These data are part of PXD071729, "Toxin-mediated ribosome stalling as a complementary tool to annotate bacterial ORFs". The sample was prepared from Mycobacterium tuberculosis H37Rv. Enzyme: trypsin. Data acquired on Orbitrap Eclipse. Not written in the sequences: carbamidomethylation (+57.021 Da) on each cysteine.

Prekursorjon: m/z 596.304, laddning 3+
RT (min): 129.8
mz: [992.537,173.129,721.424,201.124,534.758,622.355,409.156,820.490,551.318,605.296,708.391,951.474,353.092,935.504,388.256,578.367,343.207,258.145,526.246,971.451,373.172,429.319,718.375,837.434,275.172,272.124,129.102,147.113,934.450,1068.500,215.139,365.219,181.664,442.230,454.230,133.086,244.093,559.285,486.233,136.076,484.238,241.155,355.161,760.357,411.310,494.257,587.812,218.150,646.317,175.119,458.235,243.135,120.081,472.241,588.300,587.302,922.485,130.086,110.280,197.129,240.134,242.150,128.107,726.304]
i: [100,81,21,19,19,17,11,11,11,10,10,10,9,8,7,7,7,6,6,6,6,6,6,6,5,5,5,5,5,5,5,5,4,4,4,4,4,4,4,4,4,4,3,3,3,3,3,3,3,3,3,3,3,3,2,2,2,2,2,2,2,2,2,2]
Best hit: ELLSYLPPNNSTDAPR - 90%
Mods: none
Theoretical neutral mass: 1785.8897 Da
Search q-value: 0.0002
Protein: Biotin-dependent acetyl-/propionyl-coenzyme A carboxylase beta5 subunit (accD5, P9WQH7)
Species: Mycobacterium tuberculosis
Order taken from the database: E1-L2, L3-L6, P8-N9, A14-P15
Identified fragments: y1 = 175.12 | y3 = 343.21 | y4 = 458.24 | y5 = 559.29 | y6 = 646.32 | y7 = 760.36 | y9 = 971.45 | y9^2 = 486.23 | y10 = 1068.50 | y10^2 = 534.76 | b2 = 243.14 | y10-NH3^2 = 526.25 | b5-H2O = 588.30 | a2 = 215.14 | imm Y = 136.08